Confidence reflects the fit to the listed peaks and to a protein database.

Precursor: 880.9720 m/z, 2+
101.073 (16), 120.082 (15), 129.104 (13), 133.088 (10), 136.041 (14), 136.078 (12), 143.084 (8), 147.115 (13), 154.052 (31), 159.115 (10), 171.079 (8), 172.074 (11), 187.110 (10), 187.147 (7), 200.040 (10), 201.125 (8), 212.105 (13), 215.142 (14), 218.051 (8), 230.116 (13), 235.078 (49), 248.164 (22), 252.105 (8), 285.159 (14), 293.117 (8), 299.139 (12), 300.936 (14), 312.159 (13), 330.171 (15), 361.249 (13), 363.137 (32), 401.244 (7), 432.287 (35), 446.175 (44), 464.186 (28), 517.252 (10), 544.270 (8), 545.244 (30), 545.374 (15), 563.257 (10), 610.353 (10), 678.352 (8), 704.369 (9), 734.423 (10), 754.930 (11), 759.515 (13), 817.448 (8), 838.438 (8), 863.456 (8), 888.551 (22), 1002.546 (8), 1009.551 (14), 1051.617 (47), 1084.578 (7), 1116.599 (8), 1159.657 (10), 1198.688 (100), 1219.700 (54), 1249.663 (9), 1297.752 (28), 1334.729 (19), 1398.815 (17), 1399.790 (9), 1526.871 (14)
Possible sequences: {"SM[Oxidation]QTVFYETLIALTK": 0.99}
PTMs: oxidation on M2 | Monoisotopic mass: 1759.9066 Da | Precursor error: +13.0 ppm | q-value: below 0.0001 | Precursor neutral mass: 1759.929 Da | Order not shown by the fragments: S1-M2, T9-L10
Fragment annotation: 1198.688 -> y10 | 235.078 -> b2 | 1051.617 -> y9 | 446.175 -> b4-H2O | 432.287 -> y4 | 363.137 -> b3 | 545.244 -> b5-H2O | 1297.752 -> y11 | 464.186 -> b4 | 888.551 -> y8 | 248.164 -> y2 | 1398.815 -> y12 | 101.073 -> imm Q | 120.082 -> imm F | 545.374 -> y5 | 215.142 -> internal-TL | 1526.871 -> y13 | 212.105 -> internal-QT-H2O | 147.115 -> y1 | 361.249 -> y3 | 230.116 -> internal-QT | 129.104 -> y1-H2O | 759.515 -> y7 | 299.139 -> b3-CH4SO | 136.078 -> imm Y | 754.930 -> y13-H2O^2 | 563.257 -> b5 | 201.125 -> internal-TV | 293.117 -> internal-YE | 171.079 -> b2-CH4SO | 187.147 -> internal-TL-CO

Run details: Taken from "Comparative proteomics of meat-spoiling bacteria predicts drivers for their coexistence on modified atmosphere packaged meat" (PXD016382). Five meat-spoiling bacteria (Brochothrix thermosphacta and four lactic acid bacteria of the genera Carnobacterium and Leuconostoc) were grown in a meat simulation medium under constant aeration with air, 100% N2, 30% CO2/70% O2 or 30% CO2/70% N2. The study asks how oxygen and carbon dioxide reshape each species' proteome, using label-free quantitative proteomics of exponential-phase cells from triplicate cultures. Proteins were cut into peptides with trypsin. MS instrument: Q Exactive HF-X | fragmentation: HCD.